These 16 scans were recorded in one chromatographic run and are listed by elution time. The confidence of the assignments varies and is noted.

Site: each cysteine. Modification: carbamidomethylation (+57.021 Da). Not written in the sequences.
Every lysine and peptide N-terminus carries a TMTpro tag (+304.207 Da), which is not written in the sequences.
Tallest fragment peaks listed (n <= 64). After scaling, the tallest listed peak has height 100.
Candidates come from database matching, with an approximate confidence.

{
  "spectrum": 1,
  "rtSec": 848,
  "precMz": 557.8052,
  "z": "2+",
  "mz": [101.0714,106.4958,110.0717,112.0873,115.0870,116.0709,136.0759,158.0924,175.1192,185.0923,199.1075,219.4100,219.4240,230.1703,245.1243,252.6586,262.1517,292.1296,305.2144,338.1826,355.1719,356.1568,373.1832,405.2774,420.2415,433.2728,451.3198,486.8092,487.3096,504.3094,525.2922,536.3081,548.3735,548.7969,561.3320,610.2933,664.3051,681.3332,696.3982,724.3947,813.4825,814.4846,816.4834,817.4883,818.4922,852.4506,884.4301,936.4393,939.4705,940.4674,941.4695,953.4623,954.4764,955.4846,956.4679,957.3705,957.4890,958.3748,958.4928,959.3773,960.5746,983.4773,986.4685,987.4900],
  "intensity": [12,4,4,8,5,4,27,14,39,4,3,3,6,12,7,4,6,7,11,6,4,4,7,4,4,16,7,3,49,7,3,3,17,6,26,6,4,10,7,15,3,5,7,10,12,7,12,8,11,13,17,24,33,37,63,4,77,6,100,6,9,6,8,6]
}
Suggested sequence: QAGYQSR selected as M+1, confident
PTMs: only the fixed ones
Explained intensity: 27%
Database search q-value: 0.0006
Neutral mass: 1113.596 Da (M+1 peak)
Order taken from the database: none
Assigned peaks: 175.1192 [y1], 262.1517 [y2], 610.2933 [y5], 681.3332 [y6], 433.2728 [b1], 504.3094 [b2], 561.3320 [b3], 724.3947 [b4], 852.4506 [b5], 158.0924 [y1-NH3], 245.1243 [y2-NH3], 373.1832 [y3-NH3], 664.3051 [y6-NH3], 405.2774 [a1], 696.3982 [a4], 292.1296 [internal-AGY], 101.0714 [imm(Q)], 112.0873 [imm(R-NH3)], 136.0759 [imm(Y)], 305.2144 [cleaved tag]

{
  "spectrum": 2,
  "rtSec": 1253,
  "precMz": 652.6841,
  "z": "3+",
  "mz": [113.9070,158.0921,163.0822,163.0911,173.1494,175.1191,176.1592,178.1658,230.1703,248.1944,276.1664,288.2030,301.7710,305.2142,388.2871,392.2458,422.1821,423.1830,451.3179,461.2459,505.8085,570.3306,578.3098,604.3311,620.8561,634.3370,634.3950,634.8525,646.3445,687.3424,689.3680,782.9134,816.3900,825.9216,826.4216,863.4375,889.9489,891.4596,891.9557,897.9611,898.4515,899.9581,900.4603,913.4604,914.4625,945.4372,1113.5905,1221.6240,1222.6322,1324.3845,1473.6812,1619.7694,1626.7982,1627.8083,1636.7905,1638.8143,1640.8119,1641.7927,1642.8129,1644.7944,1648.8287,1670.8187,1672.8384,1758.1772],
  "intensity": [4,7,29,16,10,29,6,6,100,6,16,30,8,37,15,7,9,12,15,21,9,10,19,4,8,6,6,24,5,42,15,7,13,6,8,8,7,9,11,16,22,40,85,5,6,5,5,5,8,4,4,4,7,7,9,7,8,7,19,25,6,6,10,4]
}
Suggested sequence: SADKEEPESQAR selected as M+1, confident
PTMs: only the fixed ones
Explained intensity: 26%
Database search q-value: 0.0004
Taxon: Arabidopsis thaliana
Neutral mass: 1955.030 Da (M+1 peak)
Order taken from the database: A2-D3, P7-E8, S9-A11
Assigned peaks: 175.1191 [y1], 461.2459 [y4], 687.3424 [y6], 816.3900 [y7], 689.3680 [y9^2], 392.2458 [b1], 578.3098 [b3], 505.8085 [b4^2], 570.3306 [b5^2], 634.8525 [b6^2], 158.0921 [y1-NH3], 646.3445 [prec-H2O^3], 305.2142 [cleaved tag]

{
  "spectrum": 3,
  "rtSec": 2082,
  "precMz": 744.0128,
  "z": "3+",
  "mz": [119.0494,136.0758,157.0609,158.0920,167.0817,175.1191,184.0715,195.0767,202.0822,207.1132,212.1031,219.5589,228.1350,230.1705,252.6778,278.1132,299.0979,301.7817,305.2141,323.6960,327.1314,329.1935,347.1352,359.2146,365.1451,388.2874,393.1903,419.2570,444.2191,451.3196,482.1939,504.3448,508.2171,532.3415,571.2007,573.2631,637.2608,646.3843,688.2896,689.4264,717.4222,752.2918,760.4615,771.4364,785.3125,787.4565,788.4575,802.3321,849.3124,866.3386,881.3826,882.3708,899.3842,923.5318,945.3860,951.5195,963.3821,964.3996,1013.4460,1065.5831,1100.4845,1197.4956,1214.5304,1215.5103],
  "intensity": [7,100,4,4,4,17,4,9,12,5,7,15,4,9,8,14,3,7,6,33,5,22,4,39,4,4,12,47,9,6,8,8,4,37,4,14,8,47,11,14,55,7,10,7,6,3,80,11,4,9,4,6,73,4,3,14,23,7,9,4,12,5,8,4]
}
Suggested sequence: NINAAYNSNPNDEDAM[Oxidation]R selected as M+1, confident
PTMs: oxidation on M16
Explained intensity: 76%
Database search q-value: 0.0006
Neutral mass: 2229.017 Da (M+1 peak)
Order taken from the database: N7-N9, A15-M16
Assigned peaks: 175.1191 [y1], 393.1903 [y3], 508.2171 [y4], 637.2608 [y5], 752.2918 [y6], 866.3386 [y7], 963.3821 [y8], 482.1939 [y8^2], 419.2570 [b1], 532.3415 [b2], 646.3843 [b3], 717.4222 [b4], 788.4575 [b5], 951.5195 [b6], 158.0920 [y1-NH3], 329.1935 [y3-CH4SO], 444.2191 [y4-CH4SO], 573.2631 [y5-CH4SO], 688.2896 [y6-CH4SO], 802.3321 [y7-CH4SO], 849.3124 [y7-NH3], 899.3842 [y8-CH4SO], 771.4364 [b5-NH3], 504.3448 [a2], 689.4264 [a4], 760.4615 [a5], 923.5318 [a6], 184.0715 [internal-NS-H2O], 202.0822 [internal-NS], 212.1031 [internal-NP], 228.1350 [internal-IN], 278.1132 [internal-YN], 327.1314 [internal-PND], 347.1352 [internal-YNS-H2O], 365.1451 [internal-YNS], 571.2007 [internal-PNDED], 136.0758 [imm(Y)], 305.2141 [cleaved tag]

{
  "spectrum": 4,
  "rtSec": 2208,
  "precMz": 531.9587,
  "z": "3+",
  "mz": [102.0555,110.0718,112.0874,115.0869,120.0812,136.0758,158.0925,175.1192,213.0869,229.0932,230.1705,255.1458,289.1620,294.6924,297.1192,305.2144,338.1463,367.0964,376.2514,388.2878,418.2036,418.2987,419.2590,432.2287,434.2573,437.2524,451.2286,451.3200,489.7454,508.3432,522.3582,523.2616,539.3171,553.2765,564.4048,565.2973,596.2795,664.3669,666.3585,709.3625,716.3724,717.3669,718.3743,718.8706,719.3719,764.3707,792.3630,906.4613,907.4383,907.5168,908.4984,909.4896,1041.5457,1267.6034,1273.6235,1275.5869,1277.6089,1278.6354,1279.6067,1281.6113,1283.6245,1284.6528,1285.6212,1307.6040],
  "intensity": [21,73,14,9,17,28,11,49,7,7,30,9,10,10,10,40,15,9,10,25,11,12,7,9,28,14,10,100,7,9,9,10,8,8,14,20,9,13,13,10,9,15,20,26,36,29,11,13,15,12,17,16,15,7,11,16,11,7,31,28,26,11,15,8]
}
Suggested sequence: EMVPDEHK selected as M+1, probable
PTMs: only the fixed ones
Explained intensity: 27%
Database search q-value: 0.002
Neutral mass: 1592.854 Da (M+1 peak)
Order taken from the database: P4-E6
Assigned peaks: 451.3200 [y1], 294.6924 [y2^2], 434.2573 [b1], 565.2973 [b2], 664.3669 [b3], 102.0555 [imm(E)], 110.0718 [imm(H)], 305.2144 [cleaved tag]

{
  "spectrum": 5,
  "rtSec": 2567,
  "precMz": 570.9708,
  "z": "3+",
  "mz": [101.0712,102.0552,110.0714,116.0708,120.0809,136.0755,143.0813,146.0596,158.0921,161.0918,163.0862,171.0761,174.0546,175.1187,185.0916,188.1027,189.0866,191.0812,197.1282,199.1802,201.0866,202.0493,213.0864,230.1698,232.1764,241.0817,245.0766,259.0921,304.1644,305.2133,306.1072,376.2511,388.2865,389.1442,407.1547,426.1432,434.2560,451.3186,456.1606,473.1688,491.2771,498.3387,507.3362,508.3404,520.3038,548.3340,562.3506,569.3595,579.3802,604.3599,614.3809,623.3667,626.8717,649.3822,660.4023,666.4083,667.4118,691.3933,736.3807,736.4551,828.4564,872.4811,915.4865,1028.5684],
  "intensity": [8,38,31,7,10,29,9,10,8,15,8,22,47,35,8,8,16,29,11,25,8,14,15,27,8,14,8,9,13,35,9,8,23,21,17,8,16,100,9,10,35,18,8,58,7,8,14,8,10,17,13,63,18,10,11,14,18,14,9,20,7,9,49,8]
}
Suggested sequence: ASGSETPDLTVATR selected as M+2, possible
Neutral mass: 1709.891 Da (M+2 peak)
Assigned peaks: 175.1187 [y1], 660.4023 [y6], 872.4811 [y8], 376.2511 [b1], 520.3038 [b3], 736.3807 [b5], 158.0921 [y1-NH3], 102.0552 [imm(E)], 305.2133 [cleaved tag]

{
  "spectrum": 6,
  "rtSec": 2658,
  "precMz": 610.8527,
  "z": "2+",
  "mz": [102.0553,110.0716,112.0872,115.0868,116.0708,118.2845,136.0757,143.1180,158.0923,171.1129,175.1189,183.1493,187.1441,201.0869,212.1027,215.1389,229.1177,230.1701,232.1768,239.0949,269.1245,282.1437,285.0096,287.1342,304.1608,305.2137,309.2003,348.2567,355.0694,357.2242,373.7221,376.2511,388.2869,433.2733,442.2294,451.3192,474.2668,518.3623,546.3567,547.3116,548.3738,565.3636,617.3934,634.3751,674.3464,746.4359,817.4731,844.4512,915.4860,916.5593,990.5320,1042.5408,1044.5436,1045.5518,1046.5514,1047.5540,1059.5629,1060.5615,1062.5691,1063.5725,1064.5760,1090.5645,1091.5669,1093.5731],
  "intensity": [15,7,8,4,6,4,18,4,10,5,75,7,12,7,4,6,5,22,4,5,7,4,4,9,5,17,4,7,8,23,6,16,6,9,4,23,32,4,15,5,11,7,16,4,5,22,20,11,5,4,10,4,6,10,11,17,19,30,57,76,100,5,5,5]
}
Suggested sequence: AGLAEAVER selected as M+1, confident
PTMs: only the fixed ones
Explained intensity: 33%
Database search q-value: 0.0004
Neutral mass: 1219.691 Da (M+1 peak)
Order taken from the database: none
Assigned peaks: 175.1189 [y1], 304.1608 [y2], 474.2668 [y4], 674.3464 [y6], 844.4512 [y8], 376.2511 [b1], 433.2733 [b2], 546.3567 [b3], 617.3934 [b4], 746.4359 [b5], 817.4731 [b6], 158.0923 [y1-NH3], 287.1342 [y2-NH3], 348.2567 [a1], 518.3623 [a3], 102.0553 [imm(E)], 112.0872 [imm(R-NH3)], 305.2137 [cleaved tag]

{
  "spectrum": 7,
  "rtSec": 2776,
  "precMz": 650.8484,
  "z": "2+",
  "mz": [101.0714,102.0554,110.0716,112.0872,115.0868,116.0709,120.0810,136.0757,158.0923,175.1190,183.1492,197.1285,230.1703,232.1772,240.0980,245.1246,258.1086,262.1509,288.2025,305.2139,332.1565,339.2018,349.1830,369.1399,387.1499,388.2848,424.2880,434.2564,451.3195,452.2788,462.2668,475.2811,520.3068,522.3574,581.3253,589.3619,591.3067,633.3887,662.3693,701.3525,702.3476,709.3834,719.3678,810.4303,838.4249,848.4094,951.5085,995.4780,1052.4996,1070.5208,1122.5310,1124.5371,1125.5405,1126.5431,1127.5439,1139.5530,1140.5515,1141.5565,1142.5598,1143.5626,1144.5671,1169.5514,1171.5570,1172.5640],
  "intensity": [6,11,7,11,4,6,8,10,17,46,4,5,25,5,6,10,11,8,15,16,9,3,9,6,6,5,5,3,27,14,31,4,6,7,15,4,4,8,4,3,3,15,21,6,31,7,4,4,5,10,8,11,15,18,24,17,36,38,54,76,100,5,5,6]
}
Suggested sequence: FEQEISSR selected as M+1, confident
PTMs: only the fixed ones
Explained intensity: 35%
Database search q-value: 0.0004
Neutral mass: 1299.682 Da (M+1 peak)
Order taken from the database: none
Assigned peaks: 175.1190 [y1], 262.1509 [y2], 349.1830 [y3], 462.2668 [y4], 591.3067 [y5], 719.3678 [y6], 848.4094 [y7], 452.2788 [b1], 581.3253 [b2], 709.3834 [b3], 838.4249 [b4], 951.5085 [b5], 158.0923 [y1-NH3], 245.1246 [y2-NH3], 332.1565 [y3-NH3], 701.3525 [y6-H2O], 702.3476 [y6-NH3], 424.2880 [a1], 810.4303 [a4], 369.1399 [internal-EQE-H2O], 387.1499 [internal-EQE], 101.0714 [imm(Q)], 102.0554 [imm(E)], 112.0872 [imm(R-NH3)], 120.0810 [imm(F)], 305.2139 [cleaved tag]

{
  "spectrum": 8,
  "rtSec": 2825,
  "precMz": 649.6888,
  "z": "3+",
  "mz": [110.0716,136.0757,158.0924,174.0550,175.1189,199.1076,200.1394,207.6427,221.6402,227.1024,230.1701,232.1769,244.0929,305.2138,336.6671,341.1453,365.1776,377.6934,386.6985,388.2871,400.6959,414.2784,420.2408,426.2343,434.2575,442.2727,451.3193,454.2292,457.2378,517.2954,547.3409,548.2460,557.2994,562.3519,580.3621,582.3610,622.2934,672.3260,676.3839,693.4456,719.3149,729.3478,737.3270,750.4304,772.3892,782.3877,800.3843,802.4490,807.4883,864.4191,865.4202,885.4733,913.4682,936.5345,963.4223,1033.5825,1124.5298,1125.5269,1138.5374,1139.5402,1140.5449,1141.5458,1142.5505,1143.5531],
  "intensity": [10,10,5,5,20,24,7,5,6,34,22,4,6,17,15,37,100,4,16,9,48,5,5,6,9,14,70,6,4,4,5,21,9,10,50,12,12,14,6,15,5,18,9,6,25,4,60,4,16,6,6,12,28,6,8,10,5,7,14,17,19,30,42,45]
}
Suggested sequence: HDDGALPENLEK selected as M+1, confident
PTMs: only the fixed ones
Explained intensity: 62%
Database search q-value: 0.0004
Neutral mass: 1946.045 Da (M+1 peak)
Order taken from the database: none
Assigned peaks: 451.3193 [y1], 580.3621 [y2], 693.4456 [y3], 807.4883 [y4], 936.5345 [y5], 1033.5825 [y6], 517.2954 [y6^2], 442.2727 [b1], 221.6402 [b1^2], 557.2994 [b2], 672.3260 [b3], 336.6671 [b3^2], 729.3478 [b4], 365.1776 [b4^2], 800.3843 [b5], 400.6959 [b5^2], 913.4682 [b6], 457.2378 [b6^2], 562.3519 [y2-H2O], 414.2784 [a1], 772.3892 [a5], 885.4733 [a6], 199.1076 [internal-PE-CO], 227.1024 [internal-PE], 244.0929 [internal-EN], 341.1453 [internal-PEN], 454.2292 [internal-LPEN], 110.0716 [imm(H)], 305.2138 [cleaved tag]

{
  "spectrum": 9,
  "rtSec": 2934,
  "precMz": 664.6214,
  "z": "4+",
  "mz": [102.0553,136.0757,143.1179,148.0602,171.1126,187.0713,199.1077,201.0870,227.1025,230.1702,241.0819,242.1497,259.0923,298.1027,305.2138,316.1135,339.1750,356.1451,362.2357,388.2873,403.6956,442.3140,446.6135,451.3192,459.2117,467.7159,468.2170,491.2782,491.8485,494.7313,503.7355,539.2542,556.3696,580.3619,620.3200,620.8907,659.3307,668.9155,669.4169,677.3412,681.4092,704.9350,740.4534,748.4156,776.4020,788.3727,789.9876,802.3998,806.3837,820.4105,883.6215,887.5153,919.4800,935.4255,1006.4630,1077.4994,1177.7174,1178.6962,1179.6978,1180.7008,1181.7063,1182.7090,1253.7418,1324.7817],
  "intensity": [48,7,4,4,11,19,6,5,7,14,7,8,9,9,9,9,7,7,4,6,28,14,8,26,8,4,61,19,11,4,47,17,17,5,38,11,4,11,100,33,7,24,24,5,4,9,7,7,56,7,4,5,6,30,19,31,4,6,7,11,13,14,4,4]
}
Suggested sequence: GEEGEEAAVAAPEEVKK, confident
PTMs: only the fixed ones
Precursor mass error: -0.7 ppm
Explained intensity: 67%
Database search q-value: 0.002
Taxon: Arabidopsis thaliana
Neutral mass: 2654.456 Da
Order taken from the database: none
Assigned peaks: 451.3192 [y1], 883.6215 [y2], 442.3140 [y2^2], 491.8485 [y3^2], 556.3696 [y4^2], 620.8907 [y5^2], 669.4169 [y6^2], 446.6135 [y6^3], 704.9350 [y7^2], 740.4534 [y8^2], 789.9876 [y9^2], 362.2357 [b1], 491.2782 [b2], 620.3200 [b3], 677.3412 [b4], 806.3837 [b5], 935.4255 [b6], 1006.4630 [b7], 1077.4994 [b8], 659.3307 [b4-H2O], 788.3727 [b5-H2O], 143.1179 [internal-AV-CO], 171.1126 [internal-AV], 187.0713 [internal-EG], 199.1077 [internal-PE-CO], 201.0870 [internal-EA], 227.1025 [internal-PE], 241.0819 [internal-EE-H2O], 242.1497 [internal-AAV], 259.0923 [internal-EE], 298.1027 [internal-EEG-H2O], 316.1135 [internal-EEG], 356.1451 [internal-PEE], 887.5153 [internal-PEEVK], 102.0553 [imm(E)], 305.2138 [cleaved tag]

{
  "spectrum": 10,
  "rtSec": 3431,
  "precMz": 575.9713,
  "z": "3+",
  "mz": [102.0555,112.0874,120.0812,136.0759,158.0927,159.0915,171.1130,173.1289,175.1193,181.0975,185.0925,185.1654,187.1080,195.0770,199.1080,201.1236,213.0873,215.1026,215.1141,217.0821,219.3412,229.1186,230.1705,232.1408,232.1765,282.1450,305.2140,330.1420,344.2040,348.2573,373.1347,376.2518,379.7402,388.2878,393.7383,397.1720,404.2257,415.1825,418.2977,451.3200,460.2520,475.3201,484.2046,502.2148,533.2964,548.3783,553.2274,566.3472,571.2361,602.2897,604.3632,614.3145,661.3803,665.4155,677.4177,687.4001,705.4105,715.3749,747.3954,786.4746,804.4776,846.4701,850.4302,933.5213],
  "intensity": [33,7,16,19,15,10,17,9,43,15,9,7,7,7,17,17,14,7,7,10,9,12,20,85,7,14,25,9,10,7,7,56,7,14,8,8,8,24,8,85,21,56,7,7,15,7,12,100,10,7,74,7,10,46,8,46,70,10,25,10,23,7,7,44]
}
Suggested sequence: NNVDVVIM[Oxidation]DTAGR selected as M+2, confident
PTMs: oxidation on M8
Explained intensity: 19%
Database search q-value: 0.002
Neutral mass: 1724.892 Da (M+2 peak)
Order taken from the database: N1-N2, V3-D4, V6-D9, T10-A11
Assigned peaks: 175.1193 [y1], 232.1408 [y2], 404.2257 [y4], 533.2964 [b2], 747.3954 [b4], 846.4701 [b5], 158.0927 [y1-NH3], 215.1141 [y2-NH3], 602.2897 [y6-CH4SO], 715.3749 [y7-CH4SO], 112.0874 [imm(R-NH3)], 305.2140 [cleaved tag]

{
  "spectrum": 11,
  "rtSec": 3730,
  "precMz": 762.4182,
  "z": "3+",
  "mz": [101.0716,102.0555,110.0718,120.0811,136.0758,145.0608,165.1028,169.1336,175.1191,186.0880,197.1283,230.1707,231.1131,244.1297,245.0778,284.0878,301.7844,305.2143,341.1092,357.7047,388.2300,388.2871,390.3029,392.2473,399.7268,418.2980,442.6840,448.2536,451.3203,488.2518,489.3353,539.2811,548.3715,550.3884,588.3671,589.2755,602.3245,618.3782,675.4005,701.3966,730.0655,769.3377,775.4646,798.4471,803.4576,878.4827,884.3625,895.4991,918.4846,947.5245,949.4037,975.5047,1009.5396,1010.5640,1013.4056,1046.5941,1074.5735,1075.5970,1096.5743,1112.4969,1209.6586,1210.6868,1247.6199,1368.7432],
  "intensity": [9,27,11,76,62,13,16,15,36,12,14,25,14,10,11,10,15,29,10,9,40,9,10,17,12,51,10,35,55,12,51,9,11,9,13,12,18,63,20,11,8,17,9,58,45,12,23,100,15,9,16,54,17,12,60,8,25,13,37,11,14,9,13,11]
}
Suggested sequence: LAEGQN[Deamidated]GVISNPPVVDNVR selected as M+2, probable
PTMs: deamidation on N6
Explained intensity: 56%
Neutral mass: 2284.233 Da (M+2 peak)
Order taken from the database: V15-D16, N17-V18
Assigned peaks: 175.1191 [y1], 388.2300 [y3], 602.3245 [y5], 701.3966 [y6], 798.4471 [y7], 399.7268 [y7^2], 895.4991 [y8], 448.2536 [y8^2], 1009.5396 [y9], 1096.5743 [y10], 1209.6586 [y11], 418.2980 [b1], 489.3353 [b2], 618.3782 [b3], 675.4005 [b4], 803.4576 [b5], 918.4846 [b6], 975.5047 [b7], 1074.5735 [b8], 390.3029 [a1], 775.4646 [a5], 169.1336 [internal-PV-CO], 186.0880 [internal-GQ], 197.1283 [internal-PV], 101.0716 [imm(Q)], 102.0555 [imm(E)], 305.2143 [cleaved tag]

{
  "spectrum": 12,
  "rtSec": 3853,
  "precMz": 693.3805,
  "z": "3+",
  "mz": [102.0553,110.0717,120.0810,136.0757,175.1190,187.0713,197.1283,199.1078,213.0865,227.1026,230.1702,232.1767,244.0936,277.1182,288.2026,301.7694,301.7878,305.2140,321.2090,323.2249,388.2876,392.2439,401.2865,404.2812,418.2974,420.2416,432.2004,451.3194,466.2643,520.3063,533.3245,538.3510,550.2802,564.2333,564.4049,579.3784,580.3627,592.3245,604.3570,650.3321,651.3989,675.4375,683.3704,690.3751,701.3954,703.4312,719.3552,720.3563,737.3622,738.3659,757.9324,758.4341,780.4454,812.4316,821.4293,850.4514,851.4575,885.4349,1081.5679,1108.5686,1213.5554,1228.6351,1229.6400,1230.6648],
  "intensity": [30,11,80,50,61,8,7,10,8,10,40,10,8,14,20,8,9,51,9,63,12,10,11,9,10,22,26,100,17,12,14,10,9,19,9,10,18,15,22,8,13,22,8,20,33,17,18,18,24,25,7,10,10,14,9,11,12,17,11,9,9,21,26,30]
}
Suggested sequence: SQYSDLTVVEAEK selected as M+1, confident
PTMs: only the fixed ones
Explained intensity: 26%
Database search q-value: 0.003
Neutral mass: 2077.120 Da (M+1 peak)
Order taken from the database: S4-D5, L6-V9
Assigned peaks: 451.3194 [y1], 580.3627 [y2], 651.3989 [y3], 780.4454 [y4], 392.2439 [b1], 520.3063 [b2], 683.3704 [b3], 885.4349 [b5], 1081.5679 [b7-H2O], 102.0553 [imm(E)], 136.0757 [imm(Y)], 305.2140 [cleaved tag]

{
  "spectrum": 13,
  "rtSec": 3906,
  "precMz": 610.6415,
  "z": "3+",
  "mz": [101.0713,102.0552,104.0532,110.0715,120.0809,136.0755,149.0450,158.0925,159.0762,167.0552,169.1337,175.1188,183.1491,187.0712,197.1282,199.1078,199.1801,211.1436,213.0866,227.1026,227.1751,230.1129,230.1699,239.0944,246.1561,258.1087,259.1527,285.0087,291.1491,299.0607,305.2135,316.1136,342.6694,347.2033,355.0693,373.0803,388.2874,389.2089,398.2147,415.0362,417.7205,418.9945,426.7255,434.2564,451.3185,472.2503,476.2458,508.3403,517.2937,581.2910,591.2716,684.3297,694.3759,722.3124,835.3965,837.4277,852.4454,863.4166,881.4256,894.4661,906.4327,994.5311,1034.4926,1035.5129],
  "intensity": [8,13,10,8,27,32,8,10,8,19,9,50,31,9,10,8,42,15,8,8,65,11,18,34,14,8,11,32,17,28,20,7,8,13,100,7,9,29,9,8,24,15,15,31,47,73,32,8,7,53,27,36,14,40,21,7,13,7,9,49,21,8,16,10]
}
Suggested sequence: EM[Oxidation]LTGAALMDEATR selected as M+1, confident
PTMs: oxidation on M2
Explained intensity: 30%
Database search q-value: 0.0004
Neutral mass: 1828.903 Da (M+1 peak)
Order taken from the database: A12-T13
Assigned peaks: 175.1188 [y1], 347.2033 [y3], 476.2458 [y4], 591.2716 [y5], 722.3124 [y6], 835.3965 [y7], 906.4327 [y8], 1034.4926 [y10], 434.2564 [b1], 581.2910 [b2], 694.3759 [b3], 852.4454 [b5], 158.0925 [y1-NH3], 230.1129 [y4-NH3^2], 517.2937 [b2-CH4SO], 316.1136 [internal-DEA], 102.0552 [imm(E)], 104.0532 [imm(M)], 305.2135 [cleaved tag]

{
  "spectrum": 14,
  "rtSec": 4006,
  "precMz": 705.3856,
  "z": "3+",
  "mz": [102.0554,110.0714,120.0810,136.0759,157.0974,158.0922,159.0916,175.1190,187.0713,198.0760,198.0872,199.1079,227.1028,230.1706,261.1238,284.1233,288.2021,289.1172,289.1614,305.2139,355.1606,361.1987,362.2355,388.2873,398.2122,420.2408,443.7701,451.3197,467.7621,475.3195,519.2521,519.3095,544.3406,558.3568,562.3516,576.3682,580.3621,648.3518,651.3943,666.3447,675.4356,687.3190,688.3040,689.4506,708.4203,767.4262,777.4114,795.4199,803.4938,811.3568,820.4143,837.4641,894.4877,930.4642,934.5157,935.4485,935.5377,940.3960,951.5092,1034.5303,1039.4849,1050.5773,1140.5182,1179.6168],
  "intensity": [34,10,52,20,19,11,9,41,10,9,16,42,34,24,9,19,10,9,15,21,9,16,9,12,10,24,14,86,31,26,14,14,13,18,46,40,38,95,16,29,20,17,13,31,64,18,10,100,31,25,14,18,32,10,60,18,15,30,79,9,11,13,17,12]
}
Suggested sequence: DVEFVGVEPEGAEK selected as M+1, confident
PTMs: only the fixed ones
Explained intensity: 61%
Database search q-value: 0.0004
Neutral mass: 2113.135 Da (M+1 peak)
Order taken from the database: none
Assigned peaks: 451.3197 [y1], 580.3621 [y2], 651.3943 [y3], 708.4203 [y4], 837.4641 [y5], 934.5157 [y6], 467.7621 [y6^2], 420.2408 [b1], 519.3095 [b2], 648.3518 [b3], 795.4199 [b4], 894.4877 [b5], 951.5092 [b6], 1050.5773 [b7], 1179.6168 [b8], 562.3516 [y2-H2O], 777.4114 [b4-H2O], 767.4262 [a4], 157.0974 [internal-VG], 187.0713 [internal-EG], 199.1079 [internal-EP-CO], 227.1028 [internal-EP], 284.1233 [internal-PEG], 355.1606 [internal-PEGA], 102.0554 [imm(E)], 120.0810 [imm(F)], 305.2139 [cleaved tag]

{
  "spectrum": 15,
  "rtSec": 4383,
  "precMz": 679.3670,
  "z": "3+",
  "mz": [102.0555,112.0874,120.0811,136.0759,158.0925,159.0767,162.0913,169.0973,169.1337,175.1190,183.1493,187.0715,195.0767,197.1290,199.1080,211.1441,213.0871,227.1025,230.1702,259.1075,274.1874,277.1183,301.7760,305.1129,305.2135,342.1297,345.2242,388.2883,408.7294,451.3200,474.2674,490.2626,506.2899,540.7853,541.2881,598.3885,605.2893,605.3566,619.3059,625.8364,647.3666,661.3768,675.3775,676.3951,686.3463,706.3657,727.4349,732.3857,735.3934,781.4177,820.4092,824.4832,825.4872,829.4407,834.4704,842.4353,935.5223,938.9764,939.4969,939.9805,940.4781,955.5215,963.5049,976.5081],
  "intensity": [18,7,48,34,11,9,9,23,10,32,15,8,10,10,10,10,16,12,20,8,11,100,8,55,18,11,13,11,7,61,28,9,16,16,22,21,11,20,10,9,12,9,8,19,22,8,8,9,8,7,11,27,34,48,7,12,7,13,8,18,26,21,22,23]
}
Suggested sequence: FDREIDIGVPDEIGR selected as M+1, confident
PTMs: only the fixed ones
Explained intensity: 26%
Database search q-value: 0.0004
Neutral mass: 2035.079 Da (M+1 peak)
Order taken from the database: F1-D2, R3-D6, P10-D11, I13-G14
Assigned peaks: 175.1190 [y1], 345.2242 [y3], 474.2674 [y4], 686.3463 [y6], 842.4353 [y8], 955.5215 [y9], 490.2626 [y13^3], 540.7853 [b6^2], 625.8364 [b8^2], 675.3775 [b9^2], 781.4177 [b11^2], 158.0925 [y1-NH3], 102.0555 [imm(E)], 112.0874 [imm(R-NH3)], 120.0811 [imm(F)], 305.2135 [cleaved tag], 541.2881 [b6^2 13C]

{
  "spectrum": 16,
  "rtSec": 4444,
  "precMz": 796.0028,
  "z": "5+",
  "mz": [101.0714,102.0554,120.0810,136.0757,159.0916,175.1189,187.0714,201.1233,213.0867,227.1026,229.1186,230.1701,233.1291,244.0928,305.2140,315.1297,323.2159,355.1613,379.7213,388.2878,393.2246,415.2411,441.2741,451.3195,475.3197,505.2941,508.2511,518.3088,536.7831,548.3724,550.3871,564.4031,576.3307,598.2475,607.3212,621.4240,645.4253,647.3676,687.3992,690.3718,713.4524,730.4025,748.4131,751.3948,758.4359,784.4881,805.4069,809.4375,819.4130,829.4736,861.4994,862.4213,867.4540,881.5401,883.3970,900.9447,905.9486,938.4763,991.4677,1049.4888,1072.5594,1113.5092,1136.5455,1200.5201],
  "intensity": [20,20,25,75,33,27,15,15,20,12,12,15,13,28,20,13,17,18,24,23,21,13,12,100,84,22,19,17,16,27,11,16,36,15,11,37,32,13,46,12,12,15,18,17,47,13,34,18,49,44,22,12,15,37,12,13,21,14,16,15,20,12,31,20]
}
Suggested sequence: AEAGGDGEEEEKYETYEIEVEQPYGLK selected as M+1, probable
PTMs: only the fixed ones
Explained intensity: 35%
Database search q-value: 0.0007
Neutral mass: 3974.978 Da (M+1 peak)
Order taken from the database: A1-E2, E9-K12, Y13-Q22
Assigned peaks: 451.3195 [y1], 564.4031 [y2], 621.4240 [y3], 784.4881 [y4], 881.5401 [y5], 441.2741 [y5^2], 505.2941 [b2], 576.3307 [b3], 690.3718 [b5], 805.4069 [b6], 862.4213 [b7], 991.4677 [b8], 905.9486 [b12^2], 315.1297 [internal-EAGG], 355.1613 [internal-EQP], 101.0714 [imm(Q)], 102.0554 [imm(E)], 136.0757 [imm(Y)], 305.2140 [cleaved tag]

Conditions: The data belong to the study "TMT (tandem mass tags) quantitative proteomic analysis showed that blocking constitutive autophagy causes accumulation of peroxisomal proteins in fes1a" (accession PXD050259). Species sampled: Arabidopsis thaliana. The sample: material: seedlings; medium: MS solid medium. Protease: trypsin. Data were collected with HCD fragmentation on Q Exactive HF.